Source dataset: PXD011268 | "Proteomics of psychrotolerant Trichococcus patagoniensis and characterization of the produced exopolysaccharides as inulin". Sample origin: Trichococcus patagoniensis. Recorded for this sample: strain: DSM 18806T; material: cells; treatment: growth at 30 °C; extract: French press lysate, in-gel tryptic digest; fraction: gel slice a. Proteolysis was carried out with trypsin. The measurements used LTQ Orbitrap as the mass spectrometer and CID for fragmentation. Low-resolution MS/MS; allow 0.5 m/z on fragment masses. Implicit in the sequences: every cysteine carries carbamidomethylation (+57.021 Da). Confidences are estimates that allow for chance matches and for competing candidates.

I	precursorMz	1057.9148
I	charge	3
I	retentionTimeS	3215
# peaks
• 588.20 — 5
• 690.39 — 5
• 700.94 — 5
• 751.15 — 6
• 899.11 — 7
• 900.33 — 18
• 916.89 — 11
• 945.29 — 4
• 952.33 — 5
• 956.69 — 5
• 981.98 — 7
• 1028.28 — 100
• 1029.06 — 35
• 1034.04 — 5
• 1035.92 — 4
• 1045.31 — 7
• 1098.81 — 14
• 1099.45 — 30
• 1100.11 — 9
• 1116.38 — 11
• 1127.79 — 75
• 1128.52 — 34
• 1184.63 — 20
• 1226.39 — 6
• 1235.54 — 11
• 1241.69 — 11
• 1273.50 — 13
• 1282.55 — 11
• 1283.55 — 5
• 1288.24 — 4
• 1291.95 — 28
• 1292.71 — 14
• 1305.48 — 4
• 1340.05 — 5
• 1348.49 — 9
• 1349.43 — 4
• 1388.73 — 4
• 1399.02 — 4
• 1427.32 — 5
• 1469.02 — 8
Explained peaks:
- 1028.28: y18(2+)
- 1128.52: y21(2+) +GAA
- 1184.63: y22(2+) +L
- 1291.95: y24(2+) +TN
- 1348.49: y25(2+) +L
- 1116.38: b11
- 1099.45: y20(2+) or b11-NH3
- 1241.69: y23(2+) or b23(2+)
Best candidate: FLNTLTNLGAAPEPNLTVLWSTKLPEGFK
Reliability: probable
Lower-ranked matches: none close
PTMs: none
Formula: C148H231N35O42
Mass error: +6.6 ppm
Cleavages seen: 5 of 28
Taxon: Trichococcus patagoniensis
Neutral mass: 3170.723 Da
Residues the ladder does not order: F1-T4, T6-N7, G9-A11, P12-K29